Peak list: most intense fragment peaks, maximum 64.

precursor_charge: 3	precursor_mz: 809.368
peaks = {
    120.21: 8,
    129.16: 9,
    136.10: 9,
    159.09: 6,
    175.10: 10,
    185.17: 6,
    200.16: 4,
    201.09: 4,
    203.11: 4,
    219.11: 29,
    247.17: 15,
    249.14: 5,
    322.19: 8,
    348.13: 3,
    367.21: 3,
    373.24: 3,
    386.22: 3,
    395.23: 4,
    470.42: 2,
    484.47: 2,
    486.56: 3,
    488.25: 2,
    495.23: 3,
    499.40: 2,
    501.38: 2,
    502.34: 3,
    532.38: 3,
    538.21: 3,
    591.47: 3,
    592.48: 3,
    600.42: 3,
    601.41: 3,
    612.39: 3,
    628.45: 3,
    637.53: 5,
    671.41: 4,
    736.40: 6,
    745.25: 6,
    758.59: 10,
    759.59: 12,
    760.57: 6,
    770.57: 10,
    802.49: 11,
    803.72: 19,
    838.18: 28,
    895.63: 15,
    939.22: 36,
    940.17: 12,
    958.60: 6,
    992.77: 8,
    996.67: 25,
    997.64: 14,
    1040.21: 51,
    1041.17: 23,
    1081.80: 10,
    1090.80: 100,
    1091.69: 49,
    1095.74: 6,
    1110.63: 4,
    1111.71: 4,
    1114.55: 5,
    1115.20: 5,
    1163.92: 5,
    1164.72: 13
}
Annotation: y1 +R 175.10; y2 +F 322.19; y6 736.40; y13^2+ 802.49; y14^2+ +A 838.18; y15^2+ +D 895.63; y16^2+ +S 939.22; y17^2+ +D 996.67; y18^2+ +S 1040.21; y19^2+ +T 1090.80; b2 +VF 247.17; b3 +T 348.13; y20-H2O^3+ 770.57; a2 219.11; y19-H2O^2+ or y19-NH3^2+ 1081.80; precursor-H2O^3+ 803.72; F immonium 120.21; Y immonium 136.10; W immonium 159.09
Possible sequences:
#1 VFTSDSDASGWAYRFPMGEFR (confidence 99%)
Modified residues: none
Intensity explained: 58%
Bonds covered: 10 of 20
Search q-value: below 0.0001
From protein: Zinc finger CCCH type containing 7B (Zc3h7b, F8VPP8)
Location: 871-891
Precursor neutral mass: 2425.082 Da
Order not shown by the fragments: V1-F2, S9-F15, P16-E19

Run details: Sample origin: Mus musculus. Nuclear extracts, anti-FLAG M2 magnetic bead IP, on-bead trypsin/LysC digestion, C18 StageTip desalting; nano-LC on 50 cm C18 column, 100 min gradient, Orbitrap Fusion with HCD fragmentation and ion trap MS2; label-free quantification. Experimental condition: strain: TX1072 female embryonic stem cell line or derived clone; material: embryonic stem cell nuclear extract; extract: anti-FLAG immunoprecipitation, on-bead digest. Enzymatic digestion was performed using trypsin. Acquisition details: instrument Orbitrap Fusion, fragmentation HCD. Fragment m/z values are accurate only to about 0.5.